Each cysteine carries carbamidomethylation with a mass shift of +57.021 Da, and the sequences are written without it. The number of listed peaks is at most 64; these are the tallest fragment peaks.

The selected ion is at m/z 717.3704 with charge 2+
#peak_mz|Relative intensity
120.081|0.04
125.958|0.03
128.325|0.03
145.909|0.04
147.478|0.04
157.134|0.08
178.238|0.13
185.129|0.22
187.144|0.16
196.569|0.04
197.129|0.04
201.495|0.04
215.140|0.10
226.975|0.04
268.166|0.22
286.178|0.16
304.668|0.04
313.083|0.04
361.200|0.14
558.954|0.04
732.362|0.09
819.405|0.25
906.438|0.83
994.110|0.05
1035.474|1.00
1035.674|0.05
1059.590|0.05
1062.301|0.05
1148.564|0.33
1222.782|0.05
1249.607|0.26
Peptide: LATLESSLEEWR
Est. probability: 0.99
Theoretical neutral mass: 1432.7198 Da; Cleavages seen: 7 of 11; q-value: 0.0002; Organism: Trichoplusia ni
Peak labels: 1035.474 (y8), 906.438 (y7), 1148.564 (y9), 1249.607 (y10), 819.405 (y6), 185.129 (b2), 268.166 (b3-H2O), 286.178 (b3), 187.144 (int(TL-CO)), 361.200 (y2), 215.140 (int(TL)), 732.362 (y5), 157.134 (a2), 197.129 (int(TL-H2O))

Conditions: The study's record names Spodoptera frugiperda and Trichoplusia ni. Proteolysis was carried out with trypsin. Note that fragments of known charge are reported as if singly charged.